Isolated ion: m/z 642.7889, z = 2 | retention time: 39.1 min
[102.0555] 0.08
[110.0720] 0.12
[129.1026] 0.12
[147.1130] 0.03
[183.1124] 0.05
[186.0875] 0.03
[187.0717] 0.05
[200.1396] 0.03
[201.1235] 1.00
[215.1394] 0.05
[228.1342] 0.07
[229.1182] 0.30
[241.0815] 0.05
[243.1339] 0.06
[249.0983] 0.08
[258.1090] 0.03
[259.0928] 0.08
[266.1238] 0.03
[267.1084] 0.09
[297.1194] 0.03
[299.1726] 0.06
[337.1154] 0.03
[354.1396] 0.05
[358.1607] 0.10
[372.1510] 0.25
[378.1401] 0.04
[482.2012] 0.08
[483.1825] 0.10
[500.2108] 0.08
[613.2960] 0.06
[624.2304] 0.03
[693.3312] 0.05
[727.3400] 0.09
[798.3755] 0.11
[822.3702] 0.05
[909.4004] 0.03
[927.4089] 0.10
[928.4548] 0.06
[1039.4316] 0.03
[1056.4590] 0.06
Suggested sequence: DLEEANIQHES - confident, 99%
Modifications: none | Monoisotopic mass: 1283.5630 Da | Error: +0.2 ppm | Share of listed intensity explained: 85% | Bond coverage: 7 of 10 | Neutral mass: 1283.563 Da | Order not fixed by the main ion series: D1-L2, H9-S11
Annotation: {"201.12": "a2", "229.12": "b2", "372.15": "y3", "110.07": "Imm-H", "798.38": "y7", "927.41": "y8", "358.16": "b3", "483.18": "y4-NH3", "267.11": "internal HE", "727.34": "y6", "482.20": "y4-H2O", "500.21": "y4", "259.09": "internal EE", "102.06": "Imm-E", "249.10": "internal HE-H2O", "228.13": "internal NI", "299.17": "internal ANI", "1056.46": "y9", "613.30": "y5", "243.13": "internal LE", "241.08": "internal EE-H2O", "215.14": "internal LE-CO", "354.14": "y3-H2O", "909.40": "y8-H2O", "200.14": "internal NI-CO", "266.12": "internal QH", "186.09": "internal AN", "1039.43": "y9-NH3"}

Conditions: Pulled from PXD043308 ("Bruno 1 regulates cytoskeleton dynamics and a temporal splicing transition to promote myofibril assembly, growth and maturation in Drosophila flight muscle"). Sample origin: Drosophila melanogaster. Dissected flight muscle (30 flies per sample) processed with iST kit (trypsin); peptides separated on 25 cm C18 nanoLC column, 100 min gradient; Q Exactive HF, data-dependent top-10 acquisition, label-free. The sample: material: flight muscle. Digestion enzyme: trypsin. Fragmentation: HCD; instrument: Q Exactive HF.